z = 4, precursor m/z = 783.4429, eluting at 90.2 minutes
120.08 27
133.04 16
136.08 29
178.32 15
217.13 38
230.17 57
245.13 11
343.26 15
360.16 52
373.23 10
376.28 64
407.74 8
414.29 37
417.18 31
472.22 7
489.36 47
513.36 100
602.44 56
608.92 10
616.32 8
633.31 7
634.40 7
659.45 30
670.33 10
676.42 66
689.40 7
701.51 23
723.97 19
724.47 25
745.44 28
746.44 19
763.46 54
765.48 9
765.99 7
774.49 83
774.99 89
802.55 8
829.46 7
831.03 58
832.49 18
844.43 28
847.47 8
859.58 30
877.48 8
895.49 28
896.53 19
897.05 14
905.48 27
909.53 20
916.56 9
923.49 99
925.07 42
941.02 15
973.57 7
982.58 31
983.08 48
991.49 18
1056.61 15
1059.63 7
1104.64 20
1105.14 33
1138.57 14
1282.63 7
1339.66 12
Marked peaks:
120.08 F immonium
133.04 C(cam) immonium
136.08 Y immonium
217.13 internal-PF-CO
230.17 cleaved tag
245.13 internal-PF
343.26 b1
360.16 internal-PFD
376.28 y1
414.29 b2
417.18 internal-PFDG
489.36 y2
513.36 b3
602.44 y3
608.92 y7++
659.45 y8++
676.42 b4
689.40 internal-TETK[+229.1629]
701.51 y4
723.97 y9++
724.47 y9++ iso1
745.44 b5-H2O
763.46 b5
774.49 y10++
774.99 y10++ iso1
831.03 y11++
859.58 y6
895.49 a6
905.48 b6-H2O
923.49 b6
925.07 y13++
973.57 y14-H2O++
982.58 y14++
983.08 y14++ iso1
1104.64 y16++
1105.14 y16++ iso1
1282.63 b9
1339.66 b10
Possible sequences:
- [+229.1629]-IAVYSC[+57.0215]PFDGMITETK[+229.1629]GTVLIK[+229.1629]	high
Modifications: a TMT 6/10/11-plex tag on the N-terminus, carbamidomethylation on C6, a TMT 6/10/11-plex tag on K16 and a TMT 6/10/11-plex tag on K22
Calculated mass: 3129.7427 Da
Matched intensity: 82%
Cleavages seen: 19 of 21
From protein: T-complex protein 1 subunit theta (CCT8, P50990)
Residues: 239-260
Taxon: Homo sapiens
Measured neutral mass: 3129.742 Da
Order not fixed by the main ion series: P7-F8, G17-T18

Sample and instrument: The sample was sourced from Homo sapiens. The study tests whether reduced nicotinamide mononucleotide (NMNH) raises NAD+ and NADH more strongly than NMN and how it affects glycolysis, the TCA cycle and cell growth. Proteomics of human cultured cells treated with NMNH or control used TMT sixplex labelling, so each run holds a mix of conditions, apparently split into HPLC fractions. Sample conditions: material: cultured cells. The protein sample was treated with trypsin for digestion. Note that the data were acquired on Orbitrap Fusion Lumos with HCD fragmentation.